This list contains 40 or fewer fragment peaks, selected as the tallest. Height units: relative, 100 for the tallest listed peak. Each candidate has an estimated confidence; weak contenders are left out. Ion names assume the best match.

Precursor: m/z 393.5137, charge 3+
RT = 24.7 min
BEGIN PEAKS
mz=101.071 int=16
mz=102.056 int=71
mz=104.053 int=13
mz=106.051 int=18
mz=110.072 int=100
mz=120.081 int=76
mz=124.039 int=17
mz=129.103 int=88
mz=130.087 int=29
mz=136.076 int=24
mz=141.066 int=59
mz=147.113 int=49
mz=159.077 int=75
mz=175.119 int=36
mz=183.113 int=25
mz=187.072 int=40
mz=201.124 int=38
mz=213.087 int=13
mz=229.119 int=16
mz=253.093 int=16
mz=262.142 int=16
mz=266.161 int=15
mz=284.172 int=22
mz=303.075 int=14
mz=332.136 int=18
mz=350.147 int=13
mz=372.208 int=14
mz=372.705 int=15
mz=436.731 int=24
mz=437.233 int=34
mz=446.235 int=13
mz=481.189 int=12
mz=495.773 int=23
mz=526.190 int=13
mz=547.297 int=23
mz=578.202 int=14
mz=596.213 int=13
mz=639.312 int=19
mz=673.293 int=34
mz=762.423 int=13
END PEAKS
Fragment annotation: 147.113 is y(1)+ +K, 284.172 is y(2)+ +H, 350.147 is b(3)+ +HPD, 481.189 is b(4)+ +M, 596.213 is b(5)+ +D, 129.103 is y(1)-H2O+, 130.087 is y(1)-NH3+, 266.161 is y(2)-H2O+, 332.136 is b(3)-H2O+, 578.202 is b(5)-H2O+, 102.056 is E immonium, 104.053 is M immonium, 110.072 is H immonium
Possible identities:
- HPDMDEAVHK	confident
PTMs: none; Molecular formula: C49H75N15O17S; Calculated monoisotopic mass: 1177.5186 Da; Precursor mass error: +0.6 ppm; Bonds covered: 5 of 9; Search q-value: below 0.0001; Protein match: SH3 and multiple ankyrin repeat domains protein 1 (SHANK1, Q9Y566); Protein positions: 759-768; Order taken from the database: H1-D3, E6-V8

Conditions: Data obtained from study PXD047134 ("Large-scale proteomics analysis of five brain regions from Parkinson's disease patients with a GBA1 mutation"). Sample from Homo sapiens. Enzyme used for proteolysis: trypsin. Note that the data were acquired on Q Exactive HF with HCD fragmentation.